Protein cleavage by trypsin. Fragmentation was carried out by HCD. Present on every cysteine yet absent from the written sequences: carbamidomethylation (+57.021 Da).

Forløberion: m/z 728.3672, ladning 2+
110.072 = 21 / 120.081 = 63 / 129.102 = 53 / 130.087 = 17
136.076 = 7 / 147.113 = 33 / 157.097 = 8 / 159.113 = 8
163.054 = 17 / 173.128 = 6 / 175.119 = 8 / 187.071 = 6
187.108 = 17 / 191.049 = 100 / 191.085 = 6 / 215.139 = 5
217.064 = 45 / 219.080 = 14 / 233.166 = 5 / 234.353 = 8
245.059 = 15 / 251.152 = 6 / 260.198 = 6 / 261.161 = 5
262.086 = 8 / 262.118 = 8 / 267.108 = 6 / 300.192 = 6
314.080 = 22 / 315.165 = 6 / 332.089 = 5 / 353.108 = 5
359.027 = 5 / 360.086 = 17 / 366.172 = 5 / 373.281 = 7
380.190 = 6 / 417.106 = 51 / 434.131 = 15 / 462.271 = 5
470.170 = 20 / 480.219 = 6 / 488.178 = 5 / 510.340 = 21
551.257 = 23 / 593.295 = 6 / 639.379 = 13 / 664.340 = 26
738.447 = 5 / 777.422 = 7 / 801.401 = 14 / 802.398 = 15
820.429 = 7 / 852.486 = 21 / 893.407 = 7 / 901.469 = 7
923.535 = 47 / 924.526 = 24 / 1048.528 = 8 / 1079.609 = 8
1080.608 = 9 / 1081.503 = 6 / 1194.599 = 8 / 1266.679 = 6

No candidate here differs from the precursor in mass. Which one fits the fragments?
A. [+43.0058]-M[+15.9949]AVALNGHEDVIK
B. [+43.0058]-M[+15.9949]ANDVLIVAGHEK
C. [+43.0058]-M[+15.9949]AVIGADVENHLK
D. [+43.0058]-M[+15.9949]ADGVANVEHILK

Option D, [+43.0058]-M[+15.9949]ADGVANVEHILK. Matched b and y ions: 4 for A, 4 for B, 4 for C and 13 for D.

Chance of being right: 0.99
Peak identities: 147.11: y1+; 260.20: y2+; 373.28: y3+; 510.34: y4+; 639.38: y5+; 738.45: y6+; 852.49: y7+; 923.54: y8+; 462.27: y8++; 1079.61: y10+; 191.05: b1+; 262.09: b2+; 434.13: b4+; 129.10: y1-H2O+; 130.09: y1-NH3+; 163.05: a1+; 380.19: internal EHI; 480.22: internal NVEH; 110.07: imm(H); 1080.61: y10+ isotope